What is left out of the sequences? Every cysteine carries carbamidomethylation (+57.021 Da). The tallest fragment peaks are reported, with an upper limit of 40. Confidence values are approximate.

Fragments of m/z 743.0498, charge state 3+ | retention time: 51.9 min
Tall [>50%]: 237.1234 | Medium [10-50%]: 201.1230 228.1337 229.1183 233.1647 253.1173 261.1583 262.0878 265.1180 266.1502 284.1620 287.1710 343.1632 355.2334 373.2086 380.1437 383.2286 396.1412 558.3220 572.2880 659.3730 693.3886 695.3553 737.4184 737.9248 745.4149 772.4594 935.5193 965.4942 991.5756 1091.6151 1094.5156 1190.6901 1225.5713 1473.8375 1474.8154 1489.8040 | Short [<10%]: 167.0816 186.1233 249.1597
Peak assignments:
m/z 373.2086: y3+ +PEK
m/z 558.3220: y5+ +GK
m/z 659.3730: y6+ +T
m/z 772.4594: y7+ +L
m/z 935.5193: y8+ +Y
m/z 1091.6151: y10+ +GV
m/z 1190.6901: y11+ +V
m/z 1473.8375: y14+ +PSV
m/z 737.4184: y14++
m/z 265.1180: b2+ +TY
m/z 380.1437: b3+ +D
m/z 237.1234: a2+
m/z 186.1233: int. GK
m/z 201.1230: int. DI-CO
m/z 228.1337: int. IN
m/z 229.1183: int. DI
m/z 262.0878: int. NM[+15.9949]
m/z 266.1502: int. PSV-H2O
m/z 284.1620: int. PSV
m/z 287.1710: int. TGK
m/z 343.1632: int. DIN
m/z 355.2334: int. VVGV
m/z 383.2286: int. PSVV
m/z 737.9248: y14++ M+1
Candidate sequences:
- TYDINM[+15.9949]PSVVGVYLTGKPEK (confidence 99%)
Modified residues: oxidation on M6 | Theoretical neutral mass: 2226.1242 Da | Error: +1.5 ppm | Explained intensity: 74% | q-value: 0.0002 | Protein match: Aconitase domain protein (ANACAC_01202, B0MCB1) | Location: 184-203 | Species: Anaerostipes caccae | Neutral mass: 2226.128 Da | Order not shown by the fragments: T1-Y2, I4-M6, P7-V9, G11-V12, G16-K17, P18-K20

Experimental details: Species in the dataset: Anaerostipes caccae and Pseudoramibacter alactolyticus. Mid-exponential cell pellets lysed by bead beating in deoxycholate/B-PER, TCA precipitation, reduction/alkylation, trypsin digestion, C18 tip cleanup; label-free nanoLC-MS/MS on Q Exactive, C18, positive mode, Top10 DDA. Sample conditions: material: cells; time: mid-exponential phase. The protein sample was treated with trypsin for digestion. These are HCD spectra acquired on Q Exactive.